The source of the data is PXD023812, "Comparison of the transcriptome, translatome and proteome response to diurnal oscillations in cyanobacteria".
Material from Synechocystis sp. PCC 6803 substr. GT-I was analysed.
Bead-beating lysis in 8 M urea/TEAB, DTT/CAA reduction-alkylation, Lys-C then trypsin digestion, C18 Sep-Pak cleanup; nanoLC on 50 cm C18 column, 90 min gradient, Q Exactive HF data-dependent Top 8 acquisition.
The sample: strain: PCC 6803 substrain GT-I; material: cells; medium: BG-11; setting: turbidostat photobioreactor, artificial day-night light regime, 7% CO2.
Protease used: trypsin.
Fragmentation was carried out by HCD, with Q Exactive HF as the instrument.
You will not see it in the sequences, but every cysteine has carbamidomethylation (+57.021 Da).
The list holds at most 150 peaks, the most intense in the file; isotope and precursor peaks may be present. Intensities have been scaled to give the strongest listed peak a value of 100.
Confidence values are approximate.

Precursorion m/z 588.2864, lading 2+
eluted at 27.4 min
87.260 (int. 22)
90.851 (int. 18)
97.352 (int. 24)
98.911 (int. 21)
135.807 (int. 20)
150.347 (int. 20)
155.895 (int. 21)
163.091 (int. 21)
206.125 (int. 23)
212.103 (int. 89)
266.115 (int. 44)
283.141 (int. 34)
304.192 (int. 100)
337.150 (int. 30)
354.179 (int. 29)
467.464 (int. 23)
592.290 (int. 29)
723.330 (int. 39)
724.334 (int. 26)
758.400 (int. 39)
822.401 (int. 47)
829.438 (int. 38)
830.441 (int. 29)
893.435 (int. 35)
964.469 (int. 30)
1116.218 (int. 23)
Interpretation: NPAAVMGNM(ox)VR, very strong
Precursor mass error: -0.4 ppm
Intensity explained: 62%
Cleavages seen: 5 of 10
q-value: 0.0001
Species: Synechocystis sp.
Observed mass: 1174.558 Da
What each peak is: 592.290 (y5) | 723.330 (y6) | 822.401 (y7) | 893.435 (y8) | 964.469 (y9) | 212.103 (b2) | 283.141 (b3) | 354.179 (b4) | 758.400 (y7-CH4SO) | 829.438 (y8-CH4SO) | 266.115 (b3-NH3) | 337.150 (b4-NH3) | 724.334 (y6 13C) | 830.441 (y8-CH4SO 13C)